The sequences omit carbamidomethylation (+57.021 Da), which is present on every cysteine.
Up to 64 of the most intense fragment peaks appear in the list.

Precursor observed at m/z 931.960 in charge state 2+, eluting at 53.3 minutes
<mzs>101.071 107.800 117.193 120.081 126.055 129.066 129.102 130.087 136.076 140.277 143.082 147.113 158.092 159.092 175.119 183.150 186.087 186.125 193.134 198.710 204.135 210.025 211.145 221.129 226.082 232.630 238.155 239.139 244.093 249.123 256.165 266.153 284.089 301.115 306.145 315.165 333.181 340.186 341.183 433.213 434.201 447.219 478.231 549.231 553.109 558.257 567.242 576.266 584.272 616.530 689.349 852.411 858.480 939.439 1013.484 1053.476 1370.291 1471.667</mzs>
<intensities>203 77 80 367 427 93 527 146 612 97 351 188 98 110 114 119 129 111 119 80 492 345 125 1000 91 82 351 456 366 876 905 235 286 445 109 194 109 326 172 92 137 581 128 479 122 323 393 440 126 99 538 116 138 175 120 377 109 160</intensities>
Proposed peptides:
1) [Acetyl]-QLGQDLLNSYIENEGK 99%
Modifications: acetylation on the N-terminus | Calculated monoisotopic mass: 1861.9058 Da | Matched intensity: 54% | Cleavages seen: 11 of 15 | Protein match: Heat shock 70 kDa protein 4L (HSPA4L, O95757) | Residues: 591-606 | Species: Homo sapiens | Precursor neutral mass: 1861.905 Da | Order not shown by the fragments: Q1-G3, Q4-D5
Fragment annotation: 101.071 [imm Q] | 129.102 [y1-18] | 130.087 [y1-17] | 136.076 [imm Y] | 143.082 [a1] | 147.113 [y1] | 158.092 [int. GQ-28] | 186.087 [int. GQ] | 186.125 [y2-18] | 204.135 [y2] | 244.093 [int. QD] | 256.165 [a2] | 266.153 [b2-18] | 301.115 [int. GQD] | 315.165 [y3-18] | 333.181 [y3] | 341.183 [b3] | 447.219 [y4] | 478.231 [int. LNSY] | 558.257 [y5-18] | 567.242 [b5-17] | 576.266 [y5] | 584.272 [b5] | 689.349 [y6] | 852.411 [y7] | 939.439 [y8] | 1053.476 [y9]

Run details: Sample origin: Homo sapiens. Conditions of this sample: material: ejaculated spermatozoa. Digested with trypsin. Ions fragmented via HCD.